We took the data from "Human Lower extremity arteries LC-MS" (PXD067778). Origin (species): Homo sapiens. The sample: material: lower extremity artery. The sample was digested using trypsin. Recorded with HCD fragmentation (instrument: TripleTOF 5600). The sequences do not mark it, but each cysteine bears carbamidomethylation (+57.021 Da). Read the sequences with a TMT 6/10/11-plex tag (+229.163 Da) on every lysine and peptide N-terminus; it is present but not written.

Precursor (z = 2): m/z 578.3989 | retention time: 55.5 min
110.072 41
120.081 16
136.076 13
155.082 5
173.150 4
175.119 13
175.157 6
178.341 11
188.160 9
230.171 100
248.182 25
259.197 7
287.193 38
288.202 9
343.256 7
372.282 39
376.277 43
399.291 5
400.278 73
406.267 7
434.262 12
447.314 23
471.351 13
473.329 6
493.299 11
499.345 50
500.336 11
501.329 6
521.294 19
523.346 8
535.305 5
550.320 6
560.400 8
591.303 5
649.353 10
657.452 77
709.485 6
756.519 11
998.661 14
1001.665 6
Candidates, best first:
1) GIVPLAK (firm)
Mods: only the fixed ones
Precursor error: +3.4 ppm
Backbone bonds with an ion: 6 of 6
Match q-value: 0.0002
Observed mass: 1154.783 Da
Explained peaks: 376.277 = y1, 447.314 = y2, 560.400 = y3, 657.452 = y4, 756.519 = y5, 287.193 = b1, 400.278 = b2, 499.345 = b3, 709.485 = b5, 259.197 = a1, 372.282 = a2, 471.351 = a3, 230.171 = intact tag